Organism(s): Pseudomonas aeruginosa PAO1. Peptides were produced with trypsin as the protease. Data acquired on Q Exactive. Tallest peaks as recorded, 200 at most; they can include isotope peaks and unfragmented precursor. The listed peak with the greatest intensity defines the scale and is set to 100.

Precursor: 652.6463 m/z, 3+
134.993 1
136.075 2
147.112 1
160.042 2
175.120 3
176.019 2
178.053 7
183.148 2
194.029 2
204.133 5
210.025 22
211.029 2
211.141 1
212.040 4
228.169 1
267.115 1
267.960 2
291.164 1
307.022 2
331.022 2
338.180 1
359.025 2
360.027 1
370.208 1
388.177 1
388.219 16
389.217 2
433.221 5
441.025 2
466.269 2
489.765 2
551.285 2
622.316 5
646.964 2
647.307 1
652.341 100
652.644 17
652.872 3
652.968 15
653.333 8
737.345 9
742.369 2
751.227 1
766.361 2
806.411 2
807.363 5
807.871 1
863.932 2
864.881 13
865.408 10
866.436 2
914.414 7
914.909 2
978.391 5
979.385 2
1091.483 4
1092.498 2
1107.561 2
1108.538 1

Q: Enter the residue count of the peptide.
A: 17 amino acid residues.

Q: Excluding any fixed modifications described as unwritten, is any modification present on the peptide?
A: Yes, report carbamidomethylation on C6.

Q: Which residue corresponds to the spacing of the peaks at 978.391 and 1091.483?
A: The separation is 113.092, consistent with leucine or isoleucine (L/I) at residue mass 113.084.

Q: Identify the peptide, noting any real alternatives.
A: KVDSQC(cam)MEIKDAYPSGK [99%]

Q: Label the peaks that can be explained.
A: 652.644 = precursor+++, 388.219 = y(4), 864.881 = y(15)++, 737.345 = y(7), 914.414 = y(16)++, 978.391 = b(8), 807.363 = y(14)++, 433.221 = y(8)++, 622.316 = y(6), 204.133 = y(2), 1091.483 = b(9), 551.285 = y(5), 646.964 = precursor-NH3+++, 489.765 = y(9)++, 914.909 = y(16)++ M+1, 136.075 = Y immonium, 1107.561 = y(10), 807.871 = y(14)++ M+1, 147.112 = y(1), 370.208 = y(4)-H2O, 211.141 = b(2)-NH3, 291.164 = y(3), 228.169 = b(2)

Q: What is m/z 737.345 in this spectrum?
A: The m/z 737.345 peak is y(7), meaning the last 7 residues (DAYPSGK), charge 1+.